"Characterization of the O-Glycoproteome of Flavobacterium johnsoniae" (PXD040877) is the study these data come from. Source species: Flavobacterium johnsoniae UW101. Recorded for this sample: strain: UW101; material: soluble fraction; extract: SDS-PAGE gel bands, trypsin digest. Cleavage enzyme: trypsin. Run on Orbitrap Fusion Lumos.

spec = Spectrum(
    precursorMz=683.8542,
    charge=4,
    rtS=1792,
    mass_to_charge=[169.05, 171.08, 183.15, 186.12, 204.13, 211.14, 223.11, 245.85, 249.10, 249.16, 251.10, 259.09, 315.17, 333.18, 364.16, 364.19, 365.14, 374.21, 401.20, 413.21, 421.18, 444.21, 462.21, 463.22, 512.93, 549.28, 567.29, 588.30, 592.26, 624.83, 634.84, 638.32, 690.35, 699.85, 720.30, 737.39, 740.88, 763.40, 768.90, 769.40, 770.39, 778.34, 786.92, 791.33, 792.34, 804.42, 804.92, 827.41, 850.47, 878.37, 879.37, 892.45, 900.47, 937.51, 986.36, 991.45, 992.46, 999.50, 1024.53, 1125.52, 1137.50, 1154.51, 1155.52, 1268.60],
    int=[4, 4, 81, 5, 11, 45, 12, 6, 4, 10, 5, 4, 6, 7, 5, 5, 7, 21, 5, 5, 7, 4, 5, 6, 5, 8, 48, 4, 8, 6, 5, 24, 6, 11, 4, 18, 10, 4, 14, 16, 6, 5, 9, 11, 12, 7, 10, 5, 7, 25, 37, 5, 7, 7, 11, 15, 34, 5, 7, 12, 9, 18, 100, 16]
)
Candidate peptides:
* LPHNIDLHAVTGPGGGATSSLVAPGHEK (prob. 90%)
Formula: C119H190N36O38
Calculated mass: 2731.4042 Da
Precursor mass error: -6.0 ppm
Explained intensity: 37%
Source protein: Copper-containing nitrite reductase (Fjoh_2418, A5FH74)
Observed mass: 2731.388 Da
Stretches of unproven order: L1-P2, H3-D6, L7-G12, P13-G16, P24-G25, H26-K28
Peak labels: a2 = 183.15 | y5 = 567.29 | b2 = 211.14 | y6 = 638.32 | y7 = 737.39 | b16 2+ isotope = 769.40 | b16 2+ = 768.90 | y5-H2O = 549.28 | b17 2+ = 804.42 | y8 = 850.47 | y10 = 1024.53 | internal PGHE = 421.18 | y9 = 937.51 | b6 = 690.35 | y3 = 413.21 | b12 2+ = 634.84 | b16 3+ = 512.93